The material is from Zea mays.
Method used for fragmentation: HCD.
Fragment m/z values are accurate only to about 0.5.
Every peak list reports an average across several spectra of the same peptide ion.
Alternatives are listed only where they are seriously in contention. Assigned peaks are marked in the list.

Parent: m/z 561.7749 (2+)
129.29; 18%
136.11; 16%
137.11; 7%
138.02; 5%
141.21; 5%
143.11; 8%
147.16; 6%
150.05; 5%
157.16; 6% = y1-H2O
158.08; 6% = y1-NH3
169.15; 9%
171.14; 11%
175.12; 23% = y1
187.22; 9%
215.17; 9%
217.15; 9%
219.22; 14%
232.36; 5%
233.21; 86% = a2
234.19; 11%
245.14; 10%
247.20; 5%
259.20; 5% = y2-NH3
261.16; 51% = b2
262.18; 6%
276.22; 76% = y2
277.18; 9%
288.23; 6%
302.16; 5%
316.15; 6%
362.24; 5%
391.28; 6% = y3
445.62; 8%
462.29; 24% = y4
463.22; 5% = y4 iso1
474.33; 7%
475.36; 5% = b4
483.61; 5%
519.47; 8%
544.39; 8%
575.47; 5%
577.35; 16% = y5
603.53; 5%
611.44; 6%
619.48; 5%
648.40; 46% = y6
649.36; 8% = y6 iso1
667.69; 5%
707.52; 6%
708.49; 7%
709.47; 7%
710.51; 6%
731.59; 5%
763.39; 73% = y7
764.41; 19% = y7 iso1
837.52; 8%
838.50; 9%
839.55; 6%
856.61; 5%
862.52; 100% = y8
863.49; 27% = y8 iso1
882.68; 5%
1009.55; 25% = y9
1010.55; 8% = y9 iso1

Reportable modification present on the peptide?
No reportable modification.

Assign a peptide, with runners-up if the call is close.
#1 IFVDADADTR: firm